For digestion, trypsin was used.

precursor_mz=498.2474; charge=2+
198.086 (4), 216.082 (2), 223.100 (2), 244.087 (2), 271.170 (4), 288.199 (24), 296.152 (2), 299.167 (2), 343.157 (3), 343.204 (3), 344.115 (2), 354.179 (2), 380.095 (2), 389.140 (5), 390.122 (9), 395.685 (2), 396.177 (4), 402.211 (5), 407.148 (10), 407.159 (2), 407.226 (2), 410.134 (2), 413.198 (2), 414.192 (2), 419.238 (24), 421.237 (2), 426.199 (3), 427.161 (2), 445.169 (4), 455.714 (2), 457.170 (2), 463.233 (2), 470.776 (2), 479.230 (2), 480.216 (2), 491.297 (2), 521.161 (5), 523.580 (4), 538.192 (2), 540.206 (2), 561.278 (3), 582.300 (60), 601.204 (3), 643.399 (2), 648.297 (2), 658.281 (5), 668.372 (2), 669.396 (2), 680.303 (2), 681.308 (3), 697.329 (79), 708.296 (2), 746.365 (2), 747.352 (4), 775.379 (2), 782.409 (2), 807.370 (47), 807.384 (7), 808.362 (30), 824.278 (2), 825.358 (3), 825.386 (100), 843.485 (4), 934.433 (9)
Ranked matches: {"AVQDYMIR": "50%", "AVQDYMLR": "50%"}
Measured neutral mass: 994.480 Da
Peak annotations (first sequence):
y_6	825.386
y_5	697.329
y_4	582.300
y_6-NH3	808.362
y_2	288.199
y_3	419.238
y_6-H2O	807.384
y_3-NH3	402.211
b_4-H2O	396.177
a_3	271.170
int VQD	343.157
int QDYM	538.192
y_5-NH3	680.303
y_6 2+	413.198
b_4	414.192
int DYM	410.134
int QD	244.087
b_3	299.167
b_6	708.296